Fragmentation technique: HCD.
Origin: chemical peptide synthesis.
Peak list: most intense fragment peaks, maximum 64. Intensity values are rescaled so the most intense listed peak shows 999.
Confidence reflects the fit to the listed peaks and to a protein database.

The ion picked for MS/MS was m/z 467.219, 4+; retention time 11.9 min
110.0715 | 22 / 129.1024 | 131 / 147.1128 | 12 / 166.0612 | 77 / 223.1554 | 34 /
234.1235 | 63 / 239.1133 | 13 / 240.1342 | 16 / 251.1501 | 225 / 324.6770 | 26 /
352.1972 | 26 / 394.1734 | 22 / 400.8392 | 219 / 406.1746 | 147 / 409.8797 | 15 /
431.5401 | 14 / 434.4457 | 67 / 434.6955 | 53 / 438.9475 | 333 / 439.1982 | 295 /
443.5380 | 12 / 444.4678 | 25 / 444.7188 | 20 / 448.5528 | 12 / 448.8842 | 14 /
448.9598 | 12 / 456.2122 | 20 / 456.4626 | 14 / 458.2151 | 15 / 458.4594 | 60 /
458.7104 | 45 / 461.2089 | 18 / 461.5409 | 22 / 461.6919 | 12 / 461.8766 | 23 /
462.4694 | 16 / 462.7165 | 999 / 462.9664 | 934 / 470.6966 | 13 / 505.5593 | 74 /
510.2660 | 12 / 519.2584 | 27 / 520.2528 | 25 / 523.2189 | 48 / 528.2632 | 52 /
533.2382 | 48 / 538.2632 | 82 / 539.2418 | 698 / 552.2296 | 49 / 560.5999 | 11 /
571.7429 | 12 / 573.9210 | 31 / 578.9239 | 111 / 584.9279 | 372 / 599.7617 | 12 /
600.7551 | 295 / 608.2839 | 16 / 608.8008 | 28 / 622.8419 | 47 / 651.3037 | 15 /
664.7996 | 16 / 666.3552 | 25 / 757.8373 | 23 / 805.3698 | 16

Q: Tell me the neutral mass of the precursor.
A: Taking the proton mass 1.00728 off the m/z and then multiplying by 4 gives 1864.847 Da.

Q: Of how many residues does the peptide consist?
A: It has 15 residues.

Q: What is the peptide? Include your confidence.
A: IHTGEKPYEC[Carbamidomethyl]KEC[Carbamidomethyl]SK
Match confidence: secure

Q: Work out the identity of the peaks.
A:
* 462.7165 = prec-H2O++++
* 462.9664 = prec-NH3++++
* 539.2418 = y13+++
* 584.9279 = y14+++
* 438.9475 = y14++++
* 439.1982 = y14++++ M+1
* 600.7551 = y9++
* 251.1501 = b2
* 400.8392 = y9+++
* 406.1746 = y6++
* 129.1024 = y1-H2O
* 538.2632 = b5
* 505.5593 = y12+++
* 528.2632 = b9++
* 552.2296 = y8++
* 523.2189 = y4
* 223.1554 = a2
* 573.9210 = b14+++
* 519.2584 = b9-H2O++
* 324.6770 = b6-H2O++
* 352.1972 = b3
* 666.3552 = b6
* 520.2528 = b5-H2O
* 757.8373 = y12++
* 110.0715 = immonium H
* 394.1734 = y3
* 664.7996 = y10++
* 448.8842 = b11+++ M+1
* 239.1133 = int(HT)
* 470.6966 = y7++
* 448.5528 = b11+++
* 510.2660 = a5
* 147.1128 = y1
* 599.7617 = b10-NH3++
* 443.5380 = y10+++
* 461.6919 = y7-H2O++